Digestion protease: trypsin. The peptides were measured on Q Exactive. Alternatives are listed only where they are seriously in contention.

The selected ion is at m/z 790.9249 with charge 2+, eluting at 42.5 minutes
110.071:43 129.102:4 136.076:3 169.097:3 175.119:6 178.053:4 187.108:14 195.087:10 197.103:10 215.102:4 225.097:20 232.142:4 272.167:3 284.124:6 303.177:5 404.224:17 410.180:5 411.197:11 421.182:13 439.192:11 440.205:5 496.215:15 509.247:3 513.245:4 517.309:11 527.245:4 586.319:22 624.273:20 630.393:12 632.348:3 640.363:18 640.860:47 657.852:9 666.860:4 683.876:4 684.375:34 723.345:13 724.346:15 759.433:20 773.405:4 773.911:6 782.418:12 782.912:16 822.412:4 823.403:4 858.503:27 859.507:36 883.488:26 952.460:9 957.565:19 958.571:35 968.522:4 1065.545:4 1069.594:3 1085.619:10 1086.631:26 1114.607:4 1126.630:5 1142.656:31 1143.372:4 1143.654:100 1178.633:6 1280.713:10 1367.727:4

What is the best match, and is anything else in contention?
DVSHGQVVELITAGR
ID confidence: near certain

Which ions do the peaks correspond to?
175.119 [y1], 232.142 [y2], 303.177 [y3], 404.224 [y4], 517.309 [y5], 630.393 [y6], 759.433 [y7], 858.503 [y8], 957.565 [y9], 1085.619 [y10], 1142.656 [y11], 640.363 [y12^2+], 683.876 [y13^2+], 215.102 [b2], 439.192 [b4], 496.215 [b5], 624.273 [b6], 723.345 [b7], 822.412 [b8], 284.124 [b3-H2O], 421.182 [b4-H2O], 187.108 [a2], 411.197 [a4], 782.418 [precursor-NH3^2+], 410.180 [SHGQ internal], 110.071 [imm(H)]

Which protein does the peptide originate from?
ABC transport system ATP-binding protein (RAM_13125, A0A9R0U826), residues 229 to 243.

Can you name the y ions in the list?
y1, y2, y3, y4, y5, y6, y7, y8, y9, y10, y11, y12 and y13.

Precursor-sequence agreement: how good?
Theoretical m/z 790.9232; mass error +2.2 ppm.